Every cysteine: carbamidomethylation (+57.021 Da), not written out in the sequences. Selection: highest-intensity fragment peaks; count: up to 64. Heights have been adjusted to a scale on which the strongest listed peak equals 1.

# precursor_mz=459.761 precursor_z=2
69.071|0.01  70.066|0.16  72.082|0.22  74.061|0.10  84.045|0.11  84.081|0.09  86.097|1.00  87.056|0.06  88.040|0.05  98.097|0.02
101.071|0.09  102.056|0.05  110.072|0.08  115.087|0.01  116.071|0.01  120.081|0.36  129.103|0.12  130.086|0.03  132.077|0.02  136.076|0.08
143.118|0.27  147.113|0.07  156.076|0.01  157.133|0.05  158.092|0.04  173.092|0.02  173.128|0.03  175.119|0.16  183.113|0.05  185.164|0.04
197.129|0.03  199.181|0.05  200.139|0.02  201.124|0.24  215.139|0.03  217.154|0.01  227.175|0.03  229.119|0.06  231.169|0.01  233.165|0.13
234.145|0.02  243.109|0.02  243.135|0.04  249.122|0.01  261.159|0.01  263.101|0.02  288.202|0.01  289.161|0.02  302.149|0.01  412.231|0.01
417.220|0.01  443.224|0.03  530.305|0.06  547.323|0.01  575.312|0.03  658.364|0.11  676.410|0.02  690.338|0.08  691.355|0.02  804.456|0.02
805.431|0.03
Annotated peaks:
imm(L/I): 86.097
imm(F): 120.081
y1+: 175.119
a2+: 233.165
y5+: 658.364
imm(Q-NH3): 84.045
imm(Q): 101.071
y4+: 530.305
imm(N): 87.056
y1-NH3+: 158.092
y6+: 805.431
internal QN: 243.109
y2+: 289.161
y3+: 417.220
b2+: 261.159
Leading candidate: LFQIQNR, very high, 99%
Modifications: none
Calculated mass: 917.5083 Da
Bond coverage: 6 of 6
Protein's organism: Mus musculus
Measured neutral mass: 917.507 Da

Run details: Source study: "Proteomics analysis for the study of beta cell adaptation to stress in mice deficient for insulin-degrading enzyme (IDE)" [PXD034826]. Sample species: Mus musculus. Conditions of this sample: strain: NOD; material: pancreatic islets. The digesting enzyme was trypsin. Run on timsTOF. Processing: isotope clusters collapsed and converted to charge 1; other peaks left as measured.